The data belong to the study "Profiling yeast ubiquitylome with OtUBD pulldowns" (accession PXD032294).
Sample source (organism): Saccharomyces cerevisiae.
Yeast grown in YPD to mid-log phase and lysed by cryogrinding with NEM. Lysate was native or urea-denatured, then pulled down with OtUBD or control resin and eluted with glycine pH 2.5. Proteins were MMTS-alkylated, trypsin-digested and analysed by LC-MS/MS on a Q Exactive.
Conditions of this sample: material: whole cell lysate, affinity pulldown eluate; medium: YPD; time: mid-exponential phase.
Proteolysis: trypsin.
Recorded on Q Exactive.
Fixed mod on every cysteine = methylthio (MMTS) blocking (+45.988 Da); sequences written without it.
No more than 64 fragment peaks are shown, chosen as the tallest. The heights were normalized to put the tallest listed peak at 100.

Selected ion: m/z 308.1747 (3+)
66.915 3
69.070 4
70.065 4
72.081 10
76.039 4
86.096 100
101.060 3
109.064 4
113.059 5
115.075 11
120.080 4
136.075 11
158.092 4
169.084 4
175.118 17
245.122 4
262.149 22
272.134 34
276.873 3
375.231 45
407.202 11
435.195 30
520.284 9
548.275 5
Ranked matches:
- RDYIISR | very high, 99%
Calculated mass: 921.5032 Da
Precursor error: -1.0 ppm
Backbone bonds with an ion: 5 of 6
Protein match: Fatty acid synthase subunit beta (FAS1, P07149)
Residues: 888-894
Organism: Saccharomyces cerevisiae
Labelled peaks: 86.096 = immonium L/I | 136.075 = immonium Y | 158.092 = y1-NH3 | 175.118 = y1 | 245.122 = y2-NH3 | 262.149 = y2 | 272.134 = b2 | 375.231 = y3 | 407.202 = a3 | 435.195 = b3 | 520.284 = a4 | 548.275 = b4